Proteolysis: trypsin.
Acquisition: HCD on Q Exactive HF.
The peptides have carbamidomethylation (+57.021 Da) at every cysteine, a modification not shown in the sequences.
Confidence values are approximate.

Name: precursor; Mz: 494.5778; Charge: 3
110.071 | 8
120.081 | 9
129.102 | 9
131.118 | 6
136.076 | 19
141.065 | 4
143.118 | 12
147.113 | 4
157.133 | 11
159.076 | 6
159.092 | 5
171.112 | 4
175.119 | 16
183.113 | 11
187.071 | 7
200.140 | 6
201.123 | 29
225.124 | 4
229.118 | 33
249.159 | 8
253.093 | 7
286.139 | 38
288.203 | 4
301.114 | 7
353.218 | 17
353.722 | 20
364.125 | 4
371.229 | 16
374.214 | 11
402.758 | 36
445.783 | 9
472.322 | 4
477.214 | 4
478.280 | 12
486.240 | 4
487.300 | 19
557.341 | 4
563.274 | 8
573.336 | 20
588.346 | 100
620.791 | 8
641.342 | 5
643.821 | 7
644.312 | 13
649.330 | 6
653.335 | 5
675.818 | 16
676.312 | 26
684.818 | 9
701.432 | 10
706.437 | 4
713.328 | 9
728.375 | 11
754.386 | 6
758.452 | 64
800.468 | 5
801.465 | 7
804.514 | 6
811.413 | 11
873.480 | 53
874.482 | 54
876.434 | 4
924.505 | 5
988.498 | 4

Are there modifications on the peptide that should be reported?
Yep: oxidation on M6.

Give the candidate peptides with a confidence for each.
IQDHIM[+15.9949]SYGFVR
Confidence: very strong, 99%

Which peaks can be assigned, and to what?
175.12 = y1; 478.28 = y4; 641.34 = y5; 728.38 = y6; 988.50 = y8; 563.27 = y9 2+; 620.79 = y10 2+; 684.82 = y11 2+; 811.41 = y7-CH4SO; 486.24 = y8-NH3 2+; 675.82 = y11-H2O 2+; 676.31 = y11-NH3 2+; 225.12 = b2-NH3; 477.21 = b4-NH3; 110.07 = immonium H; 120.08 = immonium F; 136.08 = immonium Y
Likely also present: IDGITIQAR, charge 2, m/z 493.78; its peaks: 229.12 = b2; 286.14 = b3; 374.21 = y3; 487.30 = y4; 588.35 = y5; 701.43 = y6; 758.45 = y7; 873.48 = y8